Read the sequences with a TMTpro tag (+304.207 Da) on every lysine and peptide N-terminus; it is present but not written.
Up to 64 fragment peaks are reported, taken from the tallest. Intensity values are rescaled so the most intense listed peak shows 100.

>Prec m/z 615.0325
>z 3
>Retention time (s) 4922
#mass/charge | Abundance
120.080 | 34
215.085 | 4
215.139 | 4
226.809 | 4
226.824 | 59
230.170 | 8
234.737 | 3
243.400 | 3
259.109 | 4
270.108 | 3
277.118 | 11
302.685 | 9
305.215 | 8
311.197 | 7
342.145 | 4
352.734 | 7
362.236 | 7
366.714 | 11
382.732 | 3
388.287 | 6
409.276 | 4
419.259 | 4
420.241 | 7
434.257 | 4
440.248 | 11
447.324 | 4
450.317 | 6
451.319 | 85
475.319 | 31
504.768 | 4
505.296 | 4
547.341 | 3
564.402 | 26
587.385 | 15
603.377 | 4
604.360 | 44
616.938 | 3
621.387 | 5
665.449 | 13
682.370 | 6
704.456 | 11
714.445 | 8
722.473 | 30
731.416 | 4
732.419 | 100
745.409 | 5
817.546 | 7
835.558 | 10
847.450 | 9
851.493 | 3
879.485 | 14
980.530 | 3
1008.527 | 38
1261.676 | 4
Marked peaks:
| m/z | ion |
|---|---|
| 451.319 | y_1+ +K |
| 564.402 | y_2+ +L |
| 665.449 | y_3+ +T |
| 722.473 | y_4+ +G |
| 835.558 | y_5+ +L |
| 362.236 | b_1+ +G |
| 475.319 | b_2+ +L |
| 604.360 | b_3+ +E |
| 732.419 | b_4+ +Q |
| 879.485 | b_5+ +F |
| 1008.527 | b_6+ +E |
| 704.456 | y_4-H2O+ |
| 352.734 | y_4-H2O++ |
| 817.546 | y_5-H2O+ |
| 409.276 | y_5-H2O++ |
| 1261.676 | b_9-H2O+ |
| 447.324 | a_2+ |
| 851.493 | a_5+ |
| 980.530 | a_6+ |
| 215.139 | int. TL |
| 259.109 | int. FE-H2O |
| 277.118 | int. FE |
| 120.080 | immonium F |
| 305.215 | tag ion |
Candidates:
- GLEQFELGTLK: 0.99
PTMs: only the fixed ones | Mass error: +0.5 ppm | Matched intensity: 69% | Backbone bonds with an ion: 10 of 10 | Observed mass: 1842.076 Da | Stretches of unproven order: none

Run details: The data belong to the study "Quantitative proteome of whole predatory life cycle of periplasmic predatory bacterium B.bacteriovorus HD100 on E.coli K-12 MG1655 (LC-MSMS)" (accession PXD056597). Species sampled: Bdellovibrio bacteriovorus HD100. Sample conditions: strain: HD100 and K-12 MG1655; material: cell pellet; genotype: wild type; medium: Ca/HEPES buffer. Proteins were subjected to digestion with trypsin. Instrument = Orbitrap Fusion Lumos.